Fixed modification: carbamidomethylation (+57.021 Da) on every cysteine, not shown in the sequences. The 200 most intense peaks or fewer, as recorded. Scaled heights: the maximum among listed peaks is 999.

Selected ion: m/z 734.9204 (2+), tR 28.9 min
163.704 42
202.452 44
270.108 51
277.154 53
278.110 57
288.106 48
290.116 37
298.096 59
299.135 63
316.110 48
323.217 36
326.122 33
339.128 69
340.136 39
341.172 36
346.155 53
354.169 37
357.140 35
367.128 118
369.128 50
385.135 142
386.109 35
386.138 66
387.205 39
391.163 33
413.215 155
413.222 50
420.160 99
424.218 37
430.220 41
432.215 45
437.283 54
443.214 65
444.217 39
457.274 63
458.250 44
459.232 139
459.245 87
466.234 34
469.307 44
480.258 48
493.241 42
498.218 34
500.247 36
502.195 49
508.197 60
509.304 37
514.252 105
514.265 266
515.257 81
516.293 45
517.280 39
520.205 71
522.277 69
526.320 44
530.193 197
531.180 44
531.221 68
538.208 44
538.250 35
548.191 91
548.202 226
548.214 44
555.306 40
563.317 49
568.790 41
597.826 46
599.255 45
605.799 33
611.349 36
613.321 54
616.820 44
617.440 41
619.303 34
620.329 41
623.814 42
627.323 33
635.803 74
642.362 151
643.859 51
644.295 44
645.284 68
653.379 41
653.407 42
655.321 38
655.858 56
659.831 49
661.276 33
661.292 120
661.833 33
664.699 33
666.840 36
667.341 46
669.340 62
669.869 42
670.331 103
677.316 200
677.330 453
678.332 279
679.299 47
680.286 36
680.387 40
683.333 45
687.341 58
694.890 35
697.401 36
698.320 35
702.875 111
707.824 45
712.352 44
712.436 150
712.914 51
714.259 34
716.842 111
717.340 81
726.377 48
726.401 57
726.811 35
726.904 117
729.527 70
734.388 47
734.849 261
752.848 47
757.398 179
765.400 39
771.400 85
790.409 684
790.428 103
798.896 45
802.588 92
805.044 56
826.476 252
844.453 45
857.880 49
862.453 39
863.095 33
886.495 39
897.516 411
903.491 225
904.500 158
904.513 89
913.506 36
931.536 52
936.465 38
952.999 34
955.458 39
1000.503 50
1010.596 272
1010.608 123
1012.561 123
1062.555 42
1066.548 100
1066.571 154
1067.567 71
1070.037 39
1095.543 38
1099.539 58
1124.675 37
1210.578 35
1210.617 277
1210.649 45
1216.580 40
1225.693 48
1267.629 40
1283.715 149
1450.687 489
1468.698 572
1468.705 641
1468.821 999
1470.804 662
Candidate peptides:
- GKCIIANGVVVNPK 99%
PTMs: only the fixed ones
Monoisotopic mass: 1467.8232 Da
Share of listed intensity explained: 12%
Bonds covered: 8 of 13
Protein's organism: Chryseobacterium nematophagum
Precursor neutral mass: 1467.826 Da
Order not fixed by the main ion series: G1-K2, G8-V9, V11-K14
Peaks accounted for: b3 = 346.155; y4 = 457.274; b4 = 459.232; y12²⁺ = 642.362; y7 = 712.436; prec-NH3²⁺ = 726.401; b7 = 757.398; y8 = 826.476; y9 = 897.516; b9 = 913.506; y10 = 1010.596; b10 = 1012.561; y12 = 1283.715
Looks chimeric with: EEGSYLLYTHEK, 2+, precursor 734.85. Ions: y3 = 413.215; y4 = 514.265; y5 = 677.330; y6 = 790.409; y7 = 903.491; y10 = 1210.617

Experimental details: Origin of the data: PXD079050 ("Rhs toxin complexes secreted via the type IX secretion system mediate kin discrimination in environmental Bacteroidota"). Derived from Chryseobacterium nematophagum. Sample details: material: culture supernatant (secreted proteins); time: overnight culture; extract: TCA precipitation. Proteins were proteolysed with trypsin. MS instrument: timsTOF HT.